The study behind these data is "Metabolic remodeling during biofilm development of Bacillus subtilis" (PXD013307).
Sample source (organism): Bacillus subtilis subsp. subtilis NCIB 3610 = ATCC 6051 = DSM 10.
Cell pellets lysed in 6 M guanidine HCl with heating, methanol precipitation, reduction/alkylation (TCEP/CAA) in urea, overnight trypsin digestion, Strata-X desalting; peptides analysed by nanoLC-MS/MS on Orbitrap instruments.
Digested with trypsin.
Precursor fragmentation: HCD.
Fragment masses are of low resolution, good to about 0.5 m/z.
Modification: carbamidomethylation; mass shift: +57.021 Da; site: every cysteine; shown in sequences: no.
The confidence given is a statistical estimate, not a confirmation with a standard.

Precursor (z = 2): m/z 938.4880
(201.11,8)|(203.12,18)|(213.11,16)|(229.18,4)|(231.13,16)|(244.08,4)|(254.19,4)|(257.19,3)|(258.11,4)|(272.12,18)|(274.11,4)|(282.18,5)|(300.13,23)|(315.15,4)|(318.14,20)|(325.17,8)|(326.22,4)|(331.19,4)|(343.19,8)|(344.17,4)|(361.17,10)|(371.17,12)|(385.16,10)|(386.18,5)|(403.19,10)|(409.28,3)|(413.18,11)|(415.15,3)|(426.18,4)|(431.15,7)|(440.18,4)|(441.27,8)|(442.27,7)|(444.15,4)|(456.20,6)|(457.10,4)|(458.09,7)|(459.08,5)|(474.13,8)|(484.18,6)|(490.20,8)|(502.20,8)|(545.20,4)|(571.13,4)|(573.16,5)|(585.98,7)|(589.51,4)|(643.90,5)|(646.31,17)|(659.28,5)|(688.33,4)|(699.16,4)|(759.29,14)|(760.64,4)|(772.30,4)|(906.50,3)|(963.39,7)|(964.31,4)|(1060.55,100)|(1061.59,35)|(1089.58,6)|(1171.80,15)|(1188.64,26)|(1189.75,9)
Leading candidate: MVSLAADQPGFLGVESVR
Conf.: 0.99
Matched intensity: 63%
Protein match: Uncharacterized protein YqjZ (yqjZ, P54563)
Organism: Bacillus subtilis
Marked peaks:
(201.11,8) = unknown|(203.12,18) = a_2|(213.11,16) = b_2-H2O|(229.18,4) = unknown|(231.13,16) = b_2|(244.08,4) = unknown|(254.19,4) = unknown|(257.19,3) = y_2-NH3|(258.11,4) = unknown|(272.12,18) = unknown|(274.11,4) = y_2|(282.18,5) = unknown|(300.13,23) = b_3-H2O|(315.15,4) = unknown|(318.14,20) = b_3|(325.17,8) = unknown|(326.22,4) = unknown|(331.19,4) = unknown|(343.19,8) = y_3-H2O|(344.17,4) = unknown|(361.17,10) = y_3|(371.17,12) = unknown|(385.16,10) = unknown|(386.18,5) = unknown|(403.19,10) = a_4|(409.28,3) = unknown|(413.18,11) = b_4-H2O|(415.15,3) = unknown|(426.18,4) = unknown|(431.15,7) = b_4|(440.18,4) = unknown|(441.27,8) = unknown|(442.27,7) = unknown|(444.15,4) = unknown|(456.20,6) = unknown|(457.10,4) = unknown|(458.09,7) = unknown|(459.08,5) = unknown|(474.13,8) = unknown|(484.18,6) = b_5-H2O|(490.20,8) = y_4|(502.20,8) = b_5|(545.20,4) = a_6|(571.13,4) = unknown|(573.16,5) = b_6|(585.98,7) = unknown|(589.51,4) = unknown|(643.90,5) = unknown|(646.31,17) = y_6|(659.28,5) = unknown|(688.33,4) = b_7|(699.16,4) = unknown|(759.29,14) = y_7|(760.64,4) = unknown|(772.30,4) = unknown|(906.50,3) = y_8|(963.39,7) = unknown|(964.31,4) = unknown|(1060.55,100) = y_10|(1061.59,35) = y_10 13C|(1089.58,6) = unknown|(1171.80,15) = unknown|(1188.64,26) = y_11|(1189.75,9) = y_11 13C